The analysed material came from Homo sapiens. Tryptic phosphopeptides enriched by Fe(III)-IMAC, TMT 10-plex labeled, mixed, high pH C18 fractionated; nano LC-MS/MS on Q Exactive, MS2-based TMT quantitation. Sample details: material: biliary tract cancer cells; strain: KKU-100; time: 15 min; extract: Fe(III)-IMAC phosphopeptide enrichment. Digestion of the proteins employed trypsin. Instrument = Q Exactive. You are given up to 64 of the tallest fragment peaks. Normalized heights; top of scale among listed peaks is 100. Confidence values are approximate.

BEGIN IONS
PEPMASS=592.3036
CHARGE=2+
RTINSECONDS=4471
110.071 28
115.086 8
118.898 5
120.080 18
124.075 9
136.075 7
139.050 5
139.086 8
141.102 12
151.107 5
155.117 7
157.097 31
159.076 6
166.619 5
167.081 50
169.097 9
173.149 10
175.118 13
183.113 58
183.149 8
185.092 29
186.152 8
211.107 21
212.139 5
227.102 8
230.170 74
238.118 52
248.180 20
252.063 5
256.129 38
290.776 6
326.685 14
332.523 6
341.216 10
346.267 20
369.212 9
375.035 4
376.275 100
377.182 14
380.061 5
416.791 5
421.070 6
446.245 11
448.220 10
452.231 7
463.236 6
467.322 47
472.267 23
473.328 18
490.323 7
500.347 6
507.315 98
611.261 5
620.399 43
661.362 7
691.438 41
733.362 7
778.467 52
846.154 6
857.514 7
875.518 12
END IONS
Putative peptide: [Acetyl]-S[Phospho]VPSALMK[TMT6plex]
Match confidence: confident
Mass error: +0.3 ppm
Bonds covered: 6 of 7
Protein match: Microfibrillar-associated protein 1 (MFAP1, P55081)
Fragment annotation: y1 (376.275), y2 (507.315), y3 (620.399), y4 (691.438), y5 (778.467), y6 (875.518), y6-H2O (857.514), b2-H3PO4 (211.107), PSA-H2O internal (238.118), PSA internal (256.129), PSAL internal (369.212), tag ion (230.170)